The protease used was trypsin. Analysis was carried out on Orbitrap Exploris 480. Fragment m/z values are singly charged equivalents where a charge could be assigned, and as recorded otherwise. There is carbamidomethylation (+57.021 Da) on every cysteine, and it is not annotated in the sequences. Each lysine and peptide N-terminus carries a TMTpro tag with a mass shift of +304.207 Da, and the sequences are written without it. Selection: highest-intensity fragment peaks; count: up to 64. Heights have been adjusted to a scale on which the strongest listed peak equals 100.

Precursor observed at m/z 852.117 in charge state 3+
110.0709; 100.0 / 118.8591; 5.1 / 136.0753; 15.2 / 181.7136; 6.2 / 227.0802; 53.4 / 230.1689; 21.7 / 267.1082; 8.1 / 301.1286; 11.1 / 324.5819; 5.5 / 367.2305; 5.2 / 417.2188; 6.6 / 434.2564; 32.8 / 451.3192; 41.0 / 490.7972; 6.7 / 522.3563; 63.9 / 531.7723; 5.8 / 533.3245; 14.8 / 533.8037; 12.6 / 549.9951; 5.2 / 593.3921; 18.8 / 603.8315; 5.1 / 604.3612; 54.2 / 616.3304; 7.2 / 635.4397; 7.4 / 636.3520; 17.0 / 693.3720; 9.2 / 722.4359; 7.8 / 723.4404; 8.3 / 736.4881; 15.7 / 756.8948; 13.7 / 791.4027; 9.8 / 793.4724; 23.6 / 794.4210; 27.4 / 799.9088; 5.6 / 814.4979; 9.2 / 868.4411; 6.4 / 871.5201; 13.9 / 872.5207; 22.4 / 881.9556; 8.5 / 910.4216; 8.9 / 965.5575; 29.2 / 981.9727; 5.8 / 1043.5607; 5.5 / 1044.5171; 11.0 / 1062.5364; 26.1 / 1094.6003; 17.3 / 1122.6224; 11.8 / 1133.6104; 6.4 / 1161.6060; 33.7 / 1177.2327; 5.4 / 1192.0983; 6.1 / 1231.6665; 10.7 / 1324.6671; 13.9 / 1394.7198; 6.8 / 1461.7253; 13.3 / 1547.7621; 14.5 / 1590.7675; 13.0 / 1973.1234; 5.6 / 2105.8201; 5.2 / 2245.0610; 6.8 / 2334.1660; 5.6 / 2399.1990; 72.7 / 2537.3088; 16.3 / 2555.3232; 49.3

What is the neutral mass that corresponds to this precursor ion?
2553.329 Da, calculated as (m/z − 1.00728) × 3.

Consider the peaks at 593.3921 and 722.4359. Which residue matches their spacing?
Between the peaks lies a gap of 129.0438, matching glutamate (E), for which the residue mass is 129.0426.

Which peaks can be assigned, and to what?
{"y1": 451.3192, "y2": 522.3563, "y3": 593.3921, "y4": 722.4359, "y5": 793.4724, "y7": 1043.5607, "b1": 434.2564, "b2": 533.3245, "b3": 604.3612, "b5": 814.4979, "b6": 871.5201, "b9": 1122.6224, "b14++": 799.9088, "H immonium": 110.0709, "Y immonium": 136.0753}

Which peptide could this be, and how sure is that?
EVAPIGHGGTSSNSYAEAAK
Estimated confidence: very strong

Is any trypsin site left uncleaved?
It has none.